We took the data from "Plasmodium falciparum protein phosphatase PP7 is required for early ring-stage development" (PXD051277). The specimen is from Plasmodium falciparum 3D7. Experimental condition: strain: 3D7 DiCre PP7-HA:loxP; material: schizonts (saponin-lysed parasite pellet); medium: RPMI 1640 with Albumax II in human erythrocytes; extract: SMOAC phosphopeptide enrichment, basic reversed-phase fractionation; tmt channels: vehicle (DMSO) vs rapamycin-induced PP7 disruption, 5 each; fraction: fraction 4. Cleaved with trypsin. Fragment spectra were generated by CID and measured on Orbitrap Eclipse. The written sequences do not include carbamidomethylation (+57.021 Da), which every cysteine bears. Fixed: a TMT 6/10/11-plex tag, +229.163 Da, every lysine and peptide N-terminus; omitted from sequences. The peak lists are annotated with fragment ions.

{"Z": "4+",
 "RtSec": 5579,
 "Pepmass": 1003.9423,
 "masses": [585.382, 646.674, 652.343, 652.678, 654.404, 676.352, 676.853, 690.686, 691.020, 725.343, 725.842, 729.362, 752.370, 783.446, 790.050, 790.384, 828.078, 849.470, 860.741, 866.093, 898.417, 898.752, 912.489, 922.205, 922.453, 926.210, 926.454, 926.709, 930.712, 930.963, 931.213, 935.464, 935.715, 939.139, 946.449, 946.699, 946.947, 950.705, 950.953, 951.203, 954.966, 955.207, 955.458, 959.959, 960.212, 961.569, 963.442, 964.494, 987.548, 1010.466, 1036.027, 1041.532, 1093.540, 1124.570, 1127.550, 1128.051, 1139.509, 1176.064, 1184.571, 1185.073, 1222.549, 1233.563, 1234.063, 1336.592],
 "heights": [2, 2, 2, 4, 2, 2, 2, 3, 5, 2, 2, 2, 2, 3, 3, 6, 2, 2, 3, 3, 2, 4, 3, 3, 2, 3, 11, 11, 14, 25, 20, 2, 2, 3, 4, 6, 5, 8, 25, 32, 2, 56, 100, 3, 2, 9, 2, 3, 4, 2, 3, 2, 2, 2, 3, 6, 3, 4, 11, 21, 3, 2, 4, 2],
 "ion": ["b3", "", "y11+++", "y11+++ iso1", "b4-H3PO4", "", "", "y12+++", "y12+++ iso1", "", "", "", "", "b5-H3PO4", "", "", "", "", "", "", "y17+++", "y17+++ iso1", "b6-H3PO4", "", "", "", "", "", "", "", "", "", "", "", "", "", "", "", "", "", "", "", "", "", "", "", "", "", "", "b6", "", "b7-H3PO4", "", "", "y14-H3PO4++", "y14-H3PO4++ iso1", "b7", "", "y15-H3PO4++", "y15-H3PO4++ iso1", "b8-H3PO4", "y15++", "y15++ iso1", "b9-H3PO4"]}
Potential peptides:
  IIES[+79.9663]EEET[+79.9663]NINS[+79.9663]DDEEEEEEYQRKK [0.85]
Modified residues: phosphorylation on S4, phosphorylation on T8 and phosphorylation on S12
Chemical formula: C150[13C]12H260N36[15N]3O72P3
Monoisotopic mass: 4011.7409 Da
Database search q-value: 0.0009
Protein match: Histone chaperone domain-containing protein (PF3D7_1140200, Q8IHW3)
Protein positions: 114-138
Observed mass: 4011.740 Da